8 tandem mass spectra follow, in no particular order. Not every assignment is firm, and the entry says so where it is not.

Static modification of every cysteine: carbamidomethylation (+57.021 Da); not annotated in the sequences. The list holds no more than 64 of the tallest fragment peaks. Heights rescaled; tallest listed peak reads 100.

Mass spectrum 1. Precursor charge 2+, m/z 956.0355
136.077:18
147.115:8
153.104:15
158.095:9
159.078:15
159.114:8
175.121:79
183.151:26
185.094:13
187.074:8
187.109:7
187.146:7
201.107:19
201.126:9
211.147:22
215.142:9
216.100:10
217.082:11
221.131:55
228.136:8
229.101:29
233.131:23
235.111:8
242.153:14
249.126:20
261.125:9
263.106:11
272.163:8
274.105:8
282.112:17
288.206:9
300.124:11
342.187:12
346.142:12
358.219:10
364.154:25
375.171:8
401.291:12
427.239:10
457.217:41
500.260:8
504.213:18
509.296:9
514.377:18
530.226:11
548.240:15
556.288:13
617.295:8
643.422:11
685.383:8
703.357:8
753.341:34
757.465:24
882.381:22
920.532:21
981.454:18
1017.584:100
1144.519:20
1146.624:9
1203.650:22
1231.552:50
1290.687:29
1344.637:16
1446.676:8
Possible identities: unidentified

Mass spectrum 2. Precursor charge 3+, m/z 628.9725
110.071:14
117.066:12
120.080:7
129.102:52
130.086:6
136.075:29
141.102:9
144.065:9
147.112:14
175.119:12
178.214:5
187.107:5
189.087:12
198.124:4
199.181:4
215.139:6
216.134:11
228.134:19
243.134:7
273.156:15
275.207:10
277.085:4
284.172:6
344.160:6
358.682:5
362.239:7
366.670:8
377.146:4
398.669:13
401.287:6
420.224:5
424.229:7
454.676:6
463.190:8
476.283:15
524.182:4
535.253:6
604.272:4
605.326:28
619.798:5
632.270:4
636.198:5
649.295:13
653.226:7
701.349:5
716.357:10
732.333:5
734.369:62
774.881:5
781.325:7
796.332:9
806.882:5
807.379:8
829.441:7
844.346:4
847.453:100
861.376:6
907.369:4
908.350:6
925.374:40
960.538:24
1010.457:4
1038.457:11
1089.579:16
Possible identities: no peptide assigned

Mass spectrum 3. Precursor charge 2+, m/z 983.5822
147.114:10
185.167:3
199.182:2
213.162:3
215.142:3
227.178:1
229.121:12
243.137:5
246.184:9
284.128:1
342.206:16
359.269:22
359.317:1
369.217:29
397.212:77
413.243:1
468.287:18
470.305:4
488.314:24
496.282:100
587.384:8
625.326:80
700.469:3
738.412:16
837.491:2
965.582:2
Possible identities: {"DLIKLKS[+79.9663]IFNLIQ[+0.9840]IVK": "medium", "DLIKLKS[+79.9663]IFNLIQIVK at M+1": "very low", "DLIKLKS[+79.9663]IFN[+0.9840]LIQIVK": "very low"}
Assignments (first sequence):
ion	m/z
y1	147.114
internal IV-28	185.167
internal LI-28	199.182
internal IV	213.162
internal IQ[+0.9840]-28	215.142
internal LI	227.178
b2	229.121
internal IQ[+0.9840]	243.137
y2	246.184
b3	342.206
y3	359.269
b4	470.305
y4	488.314

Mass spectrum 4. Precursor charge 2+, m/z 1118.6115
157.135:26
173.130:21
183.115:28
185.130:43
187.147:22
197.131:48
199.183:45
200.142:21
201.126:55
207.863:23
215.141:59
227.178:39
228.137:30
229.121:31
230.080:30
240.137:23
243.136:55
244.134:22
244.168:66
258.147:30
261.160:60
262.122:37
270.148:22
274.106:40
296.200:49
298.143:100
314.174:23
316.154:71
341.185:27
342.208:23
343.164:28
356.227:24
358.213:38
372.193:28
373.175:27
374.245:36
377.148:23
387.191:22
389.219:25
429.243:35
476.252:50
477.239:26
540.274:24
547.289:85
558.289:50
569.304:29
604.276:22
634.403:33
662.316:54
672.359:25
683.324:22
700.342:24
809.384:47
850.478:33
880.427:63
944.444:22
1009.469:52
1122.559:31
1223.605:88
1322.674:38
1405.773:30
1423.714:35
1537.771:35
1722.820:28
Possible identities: unidentified

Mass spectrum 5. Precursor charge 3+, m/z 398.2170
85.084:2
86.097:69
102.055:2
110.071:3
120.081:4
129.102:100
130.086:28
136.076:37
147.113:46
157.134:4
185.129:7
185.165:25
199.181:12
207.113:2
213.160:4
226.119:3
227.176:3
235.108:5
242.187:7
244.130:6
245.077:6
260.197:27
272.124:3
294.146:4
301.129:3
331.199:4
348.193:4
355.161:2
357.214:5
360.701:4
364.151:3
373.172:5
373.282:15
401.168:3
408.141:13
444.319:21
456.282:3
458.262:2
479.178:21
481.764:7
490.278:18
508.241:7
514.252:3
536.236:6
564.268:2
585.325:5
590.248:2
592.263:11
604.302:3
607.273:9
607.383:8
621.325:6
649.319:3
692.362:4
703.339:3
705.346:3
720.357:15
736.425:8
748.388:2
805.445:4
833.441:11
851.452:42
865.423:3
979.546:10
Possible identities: {"[+42.0106]-YDGTLIN[+0.9840]ILK": "fairly high"}
Assignments:
ion	m/z
imm L/I	86.097
y1-18	129.102
y1-17	130.086
imm Y	136.076
y1	147.113
y2-18	242.187
y2	260.197
y3	373.282
b4	479.178
a5	564.268
b5	592.263
b6	705.346

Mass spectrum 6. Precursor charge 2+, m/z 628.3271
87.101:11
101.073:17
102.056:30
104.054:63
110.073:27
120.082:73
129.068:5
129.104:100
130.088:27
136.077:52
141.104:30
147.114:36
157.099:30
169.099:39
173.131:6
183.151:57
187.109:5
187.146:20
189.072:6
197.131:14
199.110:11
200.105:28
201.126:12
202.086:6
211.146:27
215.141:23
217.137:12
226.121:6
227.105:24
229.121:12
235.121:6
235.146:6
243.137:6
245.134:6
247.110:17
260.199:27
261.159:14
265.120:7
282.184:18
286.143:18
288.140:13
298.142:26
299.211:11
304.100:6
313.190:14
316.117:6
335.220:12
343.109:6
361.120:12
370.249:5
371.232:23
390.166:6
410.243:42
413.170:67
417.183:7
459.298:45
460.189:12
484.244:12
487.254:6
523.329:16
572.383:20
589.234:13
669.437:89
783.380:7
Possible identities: not identified

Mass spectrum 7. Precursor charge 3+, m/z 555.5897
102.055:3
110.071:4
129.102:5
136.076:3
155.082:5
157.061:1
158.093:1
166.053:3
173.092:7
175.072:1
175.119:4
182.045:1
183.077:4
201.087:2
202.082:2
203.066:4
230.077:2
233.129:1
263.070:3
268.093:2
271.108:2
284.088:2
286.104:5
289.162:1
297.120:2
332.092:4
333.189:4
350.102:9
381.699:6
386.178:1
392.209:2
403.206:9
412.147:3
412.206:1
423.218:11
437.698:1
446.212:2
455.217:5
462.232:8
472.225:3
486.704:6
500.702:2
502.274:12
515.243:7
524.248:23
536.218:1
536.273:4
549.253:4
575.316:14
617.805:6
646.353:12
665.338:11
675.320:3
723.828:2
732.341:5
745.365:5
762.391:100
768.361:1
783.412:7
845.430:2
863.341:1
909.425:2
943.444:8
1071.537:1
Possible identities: {"EANDYKCHALEASR at M+1": "high"}
Assignments:
ion	m/z
a1	102.055
imm H	110.071
imm Y	136.076
y1-17	158.093
a2	173.092
y1	175.119
b2-18	183.077
b2	201.087
b3-18	297.120
y3	333.189
y7^2	392.209
b4-18	412.147
y4	462.232
y8^2	472.225
b8-18^2	500.702
b9-18^2	536.218
y9^2	536.273
p-18^3	549.253
y5	575.316
y10^2	617.805
y6	646.353
y11^2	675.320
y12-17^2	723.828
y12^2	732.341
y7	783.412
b7-18	863.341
y8	943.444
y9	1071.537

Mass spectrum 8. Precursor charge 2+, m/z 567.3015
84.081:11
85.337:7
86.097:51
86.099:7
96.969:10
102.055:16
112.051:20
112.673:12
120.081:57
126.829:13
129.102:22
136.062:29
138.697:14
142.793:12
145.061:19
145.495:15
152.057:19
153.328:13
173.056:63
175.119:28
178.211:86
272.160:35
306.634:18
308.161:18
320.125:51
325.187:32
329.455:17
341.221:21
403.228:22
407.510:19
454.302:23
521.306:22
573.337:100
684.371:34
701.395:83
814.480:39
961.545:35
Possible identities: {"[+42.0106]-EFLQGILDR at M+1": "fairly high"}
Assignments:
ion	m/z
imm L/I	86.097
imm E	102.055
imm F	120.081
y1	175.119
y3	403.228
y5	573.337
y6-17	684.371
y6	701.395
y7	814.480
y8	961.545

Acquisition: organism=Borreliella burgdorferi. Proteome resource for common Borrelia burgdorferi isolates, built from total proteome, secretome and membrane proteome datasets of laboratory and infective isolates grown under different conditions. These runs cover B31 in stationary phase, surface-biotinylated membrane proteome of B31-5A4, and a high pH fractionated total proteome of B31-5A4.